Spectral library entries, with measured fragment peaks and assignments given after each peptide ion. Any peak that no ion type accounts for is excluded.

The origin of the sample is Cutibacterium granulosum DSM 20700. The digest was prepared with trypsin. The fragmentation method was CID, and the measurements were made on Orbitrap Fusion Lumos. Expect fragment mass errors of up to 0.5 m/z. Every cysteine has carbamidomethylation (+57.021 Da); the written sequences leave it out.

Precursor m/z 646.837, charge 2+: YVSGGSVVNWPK
235.13 30 a2
244.11 15 y2
263.11 30 b2
350.17 9 b3
389.21 5 b4-H2O
430.29 9 y3
515.63 8 y10²⁺
544.30 12 y4
632.35 9 b7-H2O
637.67 40 precursor-H2O²⁺
731.47 6 b8-H2O
742.38 10 y6
829.43 7 y7
886.61 11 y8
887.66 7 y8 13C
943.56 10 y9
944.46 4 y9 13C
1030.64 100 y10
1031.62 44 y10 13C
1049.61 11 b10
1050.60 7 b10 13C
Probability correct: 99%

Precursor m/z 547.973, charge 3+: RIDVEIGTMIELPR
272.16 34 y2
314.33 8 y5²⁺
385.26 47 y3 or b3
430.45 10 y7²⁺
443.08 11 b8²⁺
458.96 8 y8²⁺
499.38 52 b9-H2O²⁺
508.42 17 b9²⁺
514.35 78 y4
542.16 83 precursor-H2O³⁺
564.84 31 b10²⁺
613.35 18 b5
620.52 15 b11-H2O²⁺ or y11-H2O²⁺
627.42 100 y5
628.39 31 y5 13C
629.58 59 y11²⁺ or b11²⁺
676.95 9 b12-H2O²⁺
686.06 38 b12²⁺
726.49 21 b6
727.45 8 b6 13C
758.56 13 y6
783.51 25 b7
784.46 10 b7 13C
859.53 9 y7
866.54 9 b8-H2O
884.51 21 b8
1015.57 16 b9
Probability correct: 99%

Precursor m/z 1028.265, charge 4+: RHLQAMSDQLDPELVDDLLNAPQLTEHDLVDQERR
534.64 20 b9²⁺
535.38 11 b4
590.93 15 b10²⁺
606.40 21 b5
648.51 52 b11²⁺
737.45 28 b6
738.37 16 b6 13C
761.60 20 b13²⁺
818.13 42 b14²⁺
867.65 24 b15²⁺ or b23³⁺
868.77 42 y14²⁺
904.25 40 y15²⁺
924.92 9 b16²⁺
939.43 63 b8 or y24³⁺
961.29 100 y16²⁺
1017.98 55 y17²⁺
1074.36 19 y18²⁺
1152.78 15 b20²⁺
1188.44 16 b21²⁺
1189.31 66 y20²⁺
1238.90 12 y21²⁺
1296.71 73 y10
1297.64 38 y10 13C
1408.62 63 y24²⁺
1466.19 23 y25²⁺
Probability correct: 99%

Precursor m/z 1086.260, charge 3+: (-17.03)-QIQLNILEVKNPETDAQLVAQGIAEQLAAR
317.16 19 y3
430.33 13 y4
558.39 39 y5
580.41 11 b5
687.38 73 y6
688.43 26 y6 13C
693.48 41 b6
694.46 16 b6 13C
758.47 100 y7
759.53 48 y7 13C
806.53 17 b7
871.60 28 y8
872.56 18 y8 13C
910.47 12 y9-H2O
911.57 13 y9-NH3
928.56 86 y9
929.59 53 y9 13C
935.58 30 b8
936.54 10 b8 13C
1016.47 68 b18²⁺
1034.71 59 b9
1035.66 38 b9 13C
1056.68 27 y10
1057.64 22 y10 13C
1066.05 28 b19²⁺
1127.70 42 y11
1128.71 33 y11 13C
1193.68 9 b22²⁺
1226.79 26 y12
1227.75 23 y12 13C
1250.54 14 b23²⁺
1276.74 22 b11
1277.85 22 b11 13C
1471.24 42 b27²⁺
Probability correct: 99%